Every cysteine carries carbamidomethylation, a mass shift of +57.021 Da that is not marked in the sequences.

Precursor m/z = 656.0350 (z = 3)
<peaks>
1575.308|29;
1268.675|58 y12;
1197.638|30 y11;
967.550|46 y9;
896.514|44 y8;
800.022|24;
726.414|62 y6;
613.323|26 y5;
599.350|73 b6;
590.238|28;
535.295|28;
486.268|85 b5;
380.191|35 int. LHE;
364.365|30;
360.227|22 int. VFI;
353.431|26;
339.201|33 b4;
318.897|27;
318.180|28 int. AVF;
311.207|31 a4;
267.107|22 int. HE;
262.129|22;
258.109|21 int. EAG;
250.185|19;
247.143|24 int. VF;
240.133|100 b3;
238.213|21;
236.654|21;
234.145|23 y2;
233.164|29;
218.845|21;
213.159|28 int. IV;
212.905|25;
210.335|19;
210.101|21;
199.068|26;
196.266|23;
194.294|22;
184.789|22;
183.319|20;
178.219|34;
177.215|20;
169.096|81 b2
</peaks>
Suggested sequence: PAAVFIVATEAGILHELSK [0.99]
PTMs: none
Calculated mass: 1965.0935 Da
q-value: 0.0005
From protein: Quinolinate synthase (nadA, A5FCK1)
Protein's organism: Flavobacterium johnsoniae
Measured neutral mass: 1965.083 Da
Peptide ends: one end was not made by the enzyme
Order taken from the database: P1-A2, T9-E10, G12-I13, H15-L17, S18-K19

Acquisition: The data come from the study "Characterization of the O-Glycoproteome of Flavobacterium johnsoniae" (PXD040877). The sample was sourced from Flavobacterium johnsoniae UW101. Sample details: strain: UW101; material: soluble fraction; extract: SDS-PAGE gel bands, trypsin digest. Digestion enzyme: trypsin. Which instrument? Orbitrap Fusion Lumos.